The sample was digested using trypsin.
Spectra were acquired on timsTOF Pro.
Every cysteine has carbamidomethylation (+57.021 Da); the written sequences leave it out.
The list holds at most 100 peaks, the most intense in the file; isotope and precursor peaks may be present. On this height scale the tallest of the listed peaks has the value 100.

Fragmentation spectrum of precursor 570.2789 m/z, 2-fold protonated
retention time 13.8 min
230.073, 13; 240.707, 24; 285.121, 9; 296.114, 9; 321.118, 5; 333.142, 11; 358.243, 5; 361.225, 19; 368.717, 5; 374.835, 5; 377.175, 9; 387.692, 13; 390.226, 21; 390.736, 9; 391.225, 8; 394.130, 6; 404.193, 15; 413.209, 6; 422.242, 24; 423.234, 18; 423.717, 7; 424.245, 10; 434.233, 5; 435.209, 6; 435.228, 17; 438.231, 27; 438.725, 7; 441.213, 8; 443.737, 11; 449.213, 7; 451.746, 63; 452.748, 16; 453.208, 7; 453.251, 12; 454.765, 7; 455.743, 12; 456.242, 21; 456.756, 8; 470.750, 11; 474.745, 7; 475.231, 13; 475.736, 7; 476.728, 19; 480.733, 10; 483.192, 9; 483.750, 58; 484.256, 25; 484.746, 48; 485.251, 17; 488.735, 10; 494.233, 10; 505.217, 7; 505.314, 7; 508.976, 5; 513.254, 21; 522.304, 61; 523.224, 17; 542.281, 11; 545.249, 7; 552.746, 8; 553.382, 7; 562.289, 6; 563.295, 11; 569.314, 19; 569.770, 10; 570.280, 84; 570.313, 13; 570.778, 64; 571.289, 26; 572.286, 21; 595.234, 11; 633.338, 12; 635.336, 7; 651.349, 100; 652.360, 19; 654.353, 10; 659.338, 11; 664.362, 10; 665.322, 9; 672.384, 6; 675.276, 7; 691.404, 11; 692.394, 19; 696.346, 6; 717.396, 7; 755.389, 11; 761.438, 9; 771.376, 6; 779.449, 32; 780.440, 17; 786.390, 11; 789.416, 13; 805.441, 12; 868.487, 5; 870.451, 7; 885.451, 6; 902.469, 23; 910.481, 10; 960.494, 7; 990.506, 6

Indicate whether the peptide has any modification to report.
Reportable modification: yes; deamidation on N3.

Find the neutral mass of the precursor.
Subtract 1.00728 from the m/z and multiply the result by 2: 1138.543 Da.

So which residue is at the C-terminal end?
Arginine (R)

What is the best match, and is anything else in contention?
GGN(+0.98)MKEVFTR
How sure: confident

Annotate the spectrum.
230.073 (b3) | 390.226 (y6(2+)) | 423.234 (y3) | 455.743 (y7(2+)) | 513.254 (y8(2+)) | 522.304 (y4) | 570.280 (precursor(2+)) | 570.778 (precursor(2+) isotope) | 633.338 (y5-H2O) | 651.349 (y5) | 761.438 (y6-H2O) | 779.449 (y6) | 910.481 (y7)